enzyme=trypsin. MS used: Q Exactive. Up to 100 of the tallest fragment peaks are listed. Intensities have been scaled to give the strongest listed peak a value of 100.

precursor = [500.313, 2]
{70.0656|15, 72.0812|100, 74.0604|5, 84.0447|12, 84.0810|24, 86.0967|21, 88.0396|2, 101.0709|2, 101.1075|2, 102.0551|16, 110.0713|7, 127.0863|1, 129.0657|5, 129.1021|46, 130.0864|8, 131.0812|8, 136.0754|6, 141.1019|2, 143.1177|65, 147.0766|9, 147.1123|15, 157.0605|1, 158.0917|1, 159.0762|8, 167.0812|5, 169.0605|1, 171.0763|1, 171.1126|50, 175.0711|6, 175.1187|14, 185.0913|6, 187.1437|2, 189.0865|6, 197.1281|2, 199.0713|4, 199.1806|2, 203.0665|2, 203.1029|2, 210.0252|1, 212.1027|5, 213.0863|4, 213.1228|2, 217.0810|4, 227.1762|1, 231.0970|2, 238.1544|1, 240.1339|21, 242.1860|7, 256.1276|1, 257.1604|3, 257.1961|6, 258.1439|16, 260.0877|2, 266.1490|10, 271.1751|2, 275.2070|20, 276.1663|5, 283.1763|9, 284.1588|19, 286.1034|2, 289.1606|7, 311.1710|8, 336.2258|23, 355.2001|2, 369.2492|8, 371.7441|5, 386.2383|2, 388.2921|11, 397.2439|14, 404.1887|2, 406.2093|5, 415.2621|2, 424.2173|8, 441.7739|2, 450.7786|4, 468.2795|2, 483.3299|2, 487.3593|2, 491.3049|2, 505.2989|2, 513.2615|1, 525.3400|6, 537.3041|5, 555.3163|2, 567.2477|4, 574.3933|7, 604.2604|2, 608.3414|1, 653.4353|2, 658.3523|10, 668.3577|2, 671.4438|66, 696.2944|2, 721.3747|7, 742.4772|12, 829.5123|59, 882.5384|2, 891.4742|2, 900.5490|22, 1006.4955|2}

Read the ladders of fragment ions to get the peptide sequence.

The precursor's neutral mass is 998.611 Da, given m/z 500.313 and charge 2+.

The y ladder begins at 19.018 (water plus a proton) and is read from the C-terminus:
y1 147.1123: +128.0945 = K
y2 275.2070: +128.0947 = K
y3 388.2921: +113.0851 = L/I
y4 487.3593: +99.0672 = V
y5 574.3933: +87.0340 = S
y6 671.4438: +97.0505 = P
y7 742.4772: +71.0334 = A
y8 829.5123: +87.0351 = S
y9 900.5490: +71.0367 = A
The gap from the last y ion to the whole peptide (MH+) is 99.07, which corresponds to V

b ladder (N-terminus first), start = proton (1.007):
b2 171.1126: +170.1053 = maybe A + V, or G + L/I; order not shown
b3 258.1439: +87.0313 = S
b 513.2615: +255.1176 = an unresolved gap

The peptide comes out as VASAPSVIKK, calculated mass 998.612 Da. These steps cannot tell L from I.

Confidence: 99%
Fragment assignments:
- 147.1123: y1
- 275.2070: y2
- 388.2921: y3
- 487.3593: y4
- 574.3933: y5
- 671.4438: y6
- 336.2258: y6++
- 742.4772: y7
- 371.7441: y7++
- 829.5123: y8
- 415.2621: y8++
- 900.5490: y9
- 450.7786: y9++
- 171.1126: b2
- 258.1439: b3
- 513.2615: b6
- 129.1021: y1-H2O
- 130.0864: y1-NH3
- 257.1961: y2-H2O
- 653.4353: y6-H2O
- 882.5384: y9-H2O
- 441.7739: y9-H2O++
- 240.1339: b3-H2O
- 311.1710: b4-H2O
- 143.1177: a2
- 491.3049: parent-H2O++
- 131.0812: int AS-CO
- 159.0762: int AS
- 167.0812: int PS-H2O
- 185.0913: int PS
- 242.1860: int IK
- 256.1276: int SAP
- 266.1490: int PSV-H2O
- 284.1588: int PSV
- 397.2439: int PSVI
- 525.3400: int PSVIK
- 70.0656: P immonium
- 72.0812: V immonium
- 84.0810: K-NH3 immonium
- 86.0967: L/I immonium
- 101.1075: K immonium